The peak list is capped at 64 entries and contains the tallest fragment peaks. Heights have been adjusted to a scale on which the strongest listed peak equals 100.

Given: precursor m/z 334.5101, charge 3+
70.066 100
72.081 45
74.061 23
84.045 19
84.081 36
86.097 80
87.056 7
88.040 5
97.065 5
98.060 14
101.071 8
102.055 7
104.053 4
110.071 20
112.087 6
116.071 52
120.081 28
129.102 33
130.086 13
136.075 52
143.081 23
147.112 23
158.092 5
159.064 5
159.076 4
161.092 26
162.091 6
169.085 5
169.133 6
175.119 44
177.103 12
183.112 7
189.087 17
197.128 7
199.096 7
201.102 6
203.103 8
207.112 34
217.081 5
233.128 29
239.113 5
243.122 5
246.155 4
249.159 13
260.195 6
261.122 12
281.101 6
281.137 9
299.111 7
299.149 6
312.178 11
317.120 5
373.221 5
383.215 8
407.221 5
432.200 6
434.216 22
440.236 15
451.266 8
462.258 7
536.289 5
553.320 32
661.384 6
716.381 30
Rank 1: STPYLQHR, 99%
Modified residues: none; Chemical formula: C44H68N14O13; Error: -0.6 ppm; Bond coverage: 6 of 7; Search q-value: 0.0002; From protein: NCK-interacting protein with SH3 domain (Nckipsd, Q9ESJ4); Residues: 662-669; Organism: Mus musculus; Observed mass: 1000.508 Da; Residues whose order the peaks leave open: S1-T2
Peak assignments:
70.066 100 imm. P
72.081 45 unassigned
74.061 23 imm. T
84.045 19 imm. Q-NH3
84.081 36 unassigned
86.097 80 imm. L/I
87.056 7 unassigned
88.040 5 unassigned
97.065 5 unassigned
98.060 14 unassigned
101.071 8 imm. Q
102.055 7 unassigned
104.053 4 unassigned
110.071 20 imm. H
112.087 6 imm. R-NH3
116.071 52 unassigned
120.081 28 unassigned
129.102 33 unassigned
130.086 13 unassigned
136.075 52 imm. Y
143.081 23 unassigned
147.112 23 unassigned
158.092 5 y1-NH3
159.064 5 unassigned
159.076 4 unassigned
161.092 26 a2
162.091 6 unassigned
169.085 5 unassigned
169.133 6 unassigned
175.119 44 y1
177.103 12 unassigned
183.112 7 unassigned
189.087 17 b2
197.128 7 unassigned
199.096 7 unassigned
201.102 6 unassigned
203.103 8 unassigned
207.112 34 unassigned
217.081 5 unassigned
233.128 29 internal PY-CO
239.113 5 unassigned
243.122 5 unassigned
246.155 4 unassigned
249.159 13 unassigned
260.195 6 unassigned
261.122 12 internal PY
281.101 6 unassigned
281.137 9 unassigned
299.111 7 unassigned
299.149 6 unassigned
312.178 11 y2
317.120 5 unassigned
373.221 5 unassigned
383.215 8 unassigned
407.221 5 y6^2+
432.200 6 unassigned
434.216 22 unassigned
440.236 15 y3
451.266 8 unassigned
462.258 7 unassigned
536.289 5 y4-NH3
553.320 32 y4
661.384 6 unassigned
716.381 30 y5

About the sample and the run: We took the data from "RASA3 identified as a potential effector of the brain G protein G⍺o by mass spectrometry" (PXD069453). The origin of the sample is Mus musculus. Digest: trypsin. What were the spectra measured on? Q Exactive Plus.